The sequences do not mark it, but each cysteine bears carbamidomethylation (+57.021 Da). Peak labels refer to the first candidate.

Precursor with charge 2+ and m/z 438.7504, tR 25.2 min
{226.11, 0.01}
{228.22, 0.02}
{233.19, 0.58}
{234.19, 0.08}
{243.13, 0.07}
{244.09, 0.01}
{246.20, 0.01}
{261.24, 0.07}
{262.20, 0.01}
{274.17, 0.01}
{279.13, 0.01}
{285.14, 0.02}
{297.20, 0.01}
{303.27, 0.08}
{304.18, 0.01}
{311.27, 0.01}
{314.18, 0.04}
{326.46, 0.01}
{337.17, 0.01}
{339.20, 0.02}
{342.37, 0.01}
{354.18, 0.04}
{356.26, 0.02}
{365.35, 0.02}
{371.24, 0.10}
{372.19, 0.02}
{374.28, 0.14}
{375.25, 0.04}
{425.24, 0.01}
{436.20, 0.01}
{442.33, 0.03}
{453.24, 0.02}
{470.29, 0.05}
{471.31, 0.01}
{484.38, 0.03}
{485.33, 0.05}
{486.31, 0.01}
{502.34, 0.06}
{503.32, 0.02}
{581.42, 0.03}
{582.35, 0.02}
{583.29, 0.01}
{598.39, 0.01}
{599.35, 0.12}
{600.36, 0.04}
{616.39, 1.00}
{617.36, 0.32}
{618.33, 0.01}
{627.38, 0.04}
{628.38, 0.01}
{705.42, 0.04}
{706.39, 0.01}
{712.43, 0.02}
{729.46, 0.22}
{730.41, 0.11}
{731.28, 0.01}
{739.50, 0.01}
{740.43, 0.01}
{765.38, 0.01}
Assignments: 303.27 y(3); 374.28 y(4); 502.34 y(5); 616.39 y(6); 729.46 y(7); 261.24 b(2); 375.25 b(3); 484.38 y(5)-H2O; 599.35 y(6)-NH3; 243.13 b(2)-H2O; 233.19 a(2); 600.36 y(6)-NH3 isotope; 617.36 y(6) isotope
Possible sequences:
1. FINQAGVK (99%)
Elemental formula: C40H65N11O11 | Calculated mass: 875.4865 Da | Precursor mass error: -0.3 ppm | Share of listed intensity explained: 72% | Backbone bonds with an ion: 5 of 7 | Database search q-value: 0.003 | Observed mass: 875.486 Da

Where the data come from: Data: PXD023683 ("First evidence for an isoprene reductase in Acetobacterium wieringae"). Digestion enzyme: trypsin. MS/MS on Orbitrap Fusion Lumos, fragmentation by HCD. Fragment m/z values are accurate only to about 0.5.